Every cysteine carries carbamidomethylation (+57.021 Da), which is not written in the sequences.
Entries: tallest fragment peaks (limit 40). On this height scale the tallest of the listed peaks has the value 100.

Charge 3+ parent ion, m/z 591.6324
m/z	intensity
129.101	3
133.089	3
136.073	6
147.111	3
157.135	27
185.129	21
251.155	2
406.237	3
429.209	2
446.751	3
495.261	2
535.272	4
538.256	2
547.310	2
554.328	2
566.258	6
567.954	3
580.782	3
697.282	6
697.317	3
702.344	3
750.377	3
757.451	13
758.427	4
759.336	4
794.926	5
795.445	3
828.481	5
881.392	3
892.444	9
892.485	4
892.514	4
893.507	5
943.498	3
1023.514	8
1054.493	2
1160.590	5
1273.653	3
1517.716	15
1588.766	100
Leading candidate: ALADELHMPFLETSAK (confidence 99%)
Modifications: none
Elemental formula: C79H125N19O25S
Bonds covered: 11 of 15
Peak assignments: 147.111 is y1 +K, 406.237 is y4 +TSA, 535.272 is y5 +E, 795.445 is y7 +FL, 892.485 is y8 +P, 446.751 is y8(2+), 1023.514 is y9 +M, 1160.590 is y10 +H, 580.782 is y10(2+), 1273.653 is y11 +L, 1517.716 is y13 +DE, 1588.766 is y14 +A, 567.954 is y15(3+) +L, 185.129 is b2 +AL, 750.377 is b7, 881.392 is b8 +M, 129.101 is y1-18, 157.135 is a2, 251.155 is int. LH

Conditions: Source species: Opisthorchis viverrini. Protein digestion was performed with trypsin. MS used: TripleTOF 6600.